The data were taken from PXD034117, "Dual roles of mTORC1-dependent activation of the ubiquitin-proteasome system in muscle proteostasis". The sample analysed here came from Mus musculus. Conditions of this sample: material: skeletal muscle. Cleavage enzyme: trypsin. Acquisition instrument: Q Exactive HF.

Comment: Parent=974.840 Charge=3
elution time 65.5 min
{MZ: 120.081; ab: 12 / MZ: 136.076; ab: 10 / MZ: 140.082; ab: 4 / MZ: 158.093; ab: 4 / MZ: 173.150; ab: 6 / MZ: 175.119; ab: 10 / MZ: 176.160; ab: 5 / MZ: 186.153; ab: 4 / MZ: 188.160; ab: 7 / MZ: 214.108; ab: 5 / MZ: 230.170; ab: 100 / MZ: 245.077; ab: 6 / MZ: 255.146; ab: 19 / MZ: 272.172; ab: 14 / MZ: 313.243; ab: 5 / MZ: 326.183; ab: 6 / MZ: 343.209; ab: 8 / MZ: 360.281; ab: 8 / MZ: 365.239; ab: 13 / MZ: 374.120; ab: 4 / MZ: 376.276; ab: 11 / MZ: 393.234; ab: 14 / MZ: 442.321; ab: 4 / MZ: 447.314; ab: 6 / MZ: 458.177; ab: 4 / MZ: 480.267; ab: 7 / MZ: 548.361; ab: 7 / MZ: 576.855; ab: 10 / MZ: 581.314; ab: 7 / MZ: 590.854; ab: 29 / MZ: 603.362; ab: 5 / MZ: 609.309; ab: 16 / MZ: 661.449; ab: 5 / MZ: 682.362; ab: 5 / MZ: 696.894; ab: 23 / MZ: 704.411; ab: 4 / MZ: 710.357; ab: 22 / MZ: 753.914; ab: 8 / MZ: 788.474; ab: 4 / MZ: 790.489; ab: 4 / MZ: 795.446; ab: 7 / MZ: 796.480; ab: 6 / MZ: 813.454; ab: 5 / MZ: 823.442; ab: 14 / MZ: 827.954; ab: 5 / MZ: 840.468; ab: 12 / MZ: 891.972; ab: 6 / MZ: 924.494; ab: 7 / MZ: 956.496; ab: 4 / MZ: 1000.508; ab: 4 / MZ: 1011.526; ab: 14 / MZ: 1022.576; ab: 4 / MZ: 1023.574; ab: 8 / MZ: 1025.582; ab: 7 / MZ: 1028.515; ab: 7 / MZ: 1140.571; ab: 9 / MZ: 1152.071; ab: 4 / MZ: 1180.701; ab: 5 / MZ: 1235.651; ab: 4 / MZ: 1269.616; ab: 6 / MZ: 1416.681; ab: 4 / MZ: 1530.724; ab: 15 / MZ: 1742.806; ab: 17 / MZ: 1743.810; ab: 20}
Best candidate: (+229.16)-YSETLK(+229.16)PDNFEESGYTFIAPR
Confidence: 99%
Molecular formula: C128[13C]8H202N28[15N]2O41
Calculated monoisotopic mass: 2921.4853 Da
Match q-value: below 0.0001
Source protein: Voltage-dependent calcium channel subunit alpha-2/delta-1 (Cacna2d1, O08532)
Organism: Mus musculus
Identified fragments:
ion	m/z
y(1)	175.119
y(2)	272.172
y(3)	343.209
y(5)	603.362
y(6)	704.411
y(8)	924.494
y(9)	1011.526
y(10)	1140.571
y(11)	1269.616
y(12)	1416.681
y(13)	1530.724
y(15)	1742.806
b(1)	393.234
b(2)	480.267
b(3)	609.309
b(4)	710.357
b(5)	823.442
b(6)	1180.701
b(6)++	590.854
b(8)++	696.894
b(9)++	753.914
b(11)++	891.972
b(12)++	956.496
b(14)++	1028.515
y(1)-NH3	158.093
y(2)-NH3	255.146
y(3)-NH3	326.183
b(16)-NH3++	1152.071
a(1)	365.239
a(3)	581.314
a(4)	682.362
a(5)	795.446
F immonium	120.081
Y immonium	136.076
whole tag	230.170
y(15) isotope	1743.810